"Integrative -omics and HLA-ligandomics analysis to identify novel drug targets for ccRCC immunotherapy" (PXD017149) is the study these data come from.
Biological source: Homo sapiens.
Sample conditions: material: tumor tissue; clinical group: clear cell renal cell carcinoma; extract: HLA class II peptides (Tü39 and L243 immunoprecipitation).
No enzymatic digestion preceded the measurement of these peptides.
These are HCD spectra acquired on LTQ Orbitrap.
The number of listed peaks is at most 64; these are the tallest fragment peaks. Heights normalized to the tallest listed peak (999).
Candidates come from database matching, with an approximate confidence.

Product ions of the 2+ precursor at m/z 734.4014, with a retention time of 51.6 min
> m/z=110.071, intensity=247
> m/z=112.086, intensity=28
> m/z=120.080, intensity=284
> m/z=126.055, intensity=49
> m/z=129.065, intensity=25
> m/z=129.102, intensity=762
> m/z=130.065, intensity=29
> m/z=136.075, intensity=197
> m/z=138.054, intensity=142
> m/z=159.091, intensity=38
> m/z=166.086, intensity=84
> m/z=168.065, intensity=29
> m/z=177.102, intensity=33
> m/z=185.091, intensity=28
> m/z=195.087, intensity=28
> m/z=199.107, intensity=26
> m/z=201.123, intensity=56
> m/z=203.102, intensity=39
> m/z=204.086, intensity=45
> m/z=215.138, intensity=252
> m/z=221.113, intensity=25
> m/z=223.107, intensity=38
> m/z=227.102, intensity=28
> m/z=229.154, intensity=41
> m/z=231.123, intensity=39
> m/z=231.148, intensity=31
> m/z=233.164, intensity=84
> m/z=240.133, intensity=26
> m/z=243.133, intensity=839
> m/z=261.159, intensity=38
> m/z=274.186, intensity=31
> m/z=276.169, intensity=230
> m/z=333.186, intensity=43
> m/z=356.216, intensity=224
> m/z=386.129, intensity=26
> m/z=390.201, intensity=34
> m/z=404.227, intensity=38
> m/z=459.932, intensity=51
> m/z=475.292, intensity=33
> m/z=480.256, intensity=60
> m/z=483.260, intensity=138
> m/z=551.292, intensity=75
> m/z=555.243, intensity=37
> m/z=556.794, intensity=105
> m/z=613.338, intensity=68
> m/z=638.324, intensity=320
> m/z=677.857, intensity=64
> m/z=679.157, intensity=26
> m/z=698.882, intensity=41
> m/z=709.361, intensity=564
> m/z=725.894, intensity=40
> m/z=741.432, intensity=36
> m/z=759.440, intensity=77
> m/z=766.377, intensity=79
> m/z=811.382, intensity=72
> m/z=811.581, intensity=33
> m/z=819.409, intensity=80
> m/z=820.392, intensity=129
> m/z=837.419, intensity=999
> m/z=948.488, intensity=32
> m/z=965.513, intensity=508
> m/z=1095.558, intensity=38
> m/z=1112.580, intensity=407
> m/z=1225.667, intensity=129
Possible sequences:
  LEIFKQASAFSRA, 99%
Modified residues: none | Monoisotopic mass: 1466.7882 Da | Precursor error: +0.1 ppm | Cleavages seen: 10 of 12 | Observed mass: 1466.788 Da | Stretches of unproven order: S11-A13
Labelled peaks:
- 333.186: y3
- 480.256: y4
- 551.292: y5
- 638.324: y6
- 709.361: y7
- 837.419: y8
- 965.513: y9
- 483.260: y9^2
- 1112.580: y10
- 556.794: y10^2
- 1225.667: y11
- 613.338: y11^2
- 677.857: y12^2
- 243.133: b2
- 356.216: b3
- 759.440: b6
- 819.409: y8-H2O
- 820.392: y8-NH3
- 948.488: y9-NH3
- 1095.558: y10-NH3
- 741.432: b6-H2O
- 215.138: a2
- 233.164: internal IF-CO
- 261.159: internal IF
- 276.169: internal FK
- 390.201: internal EIF
- 404.227: internal FKQ
- 112.086: imm(R-NH3)
- 120.080: imm(F)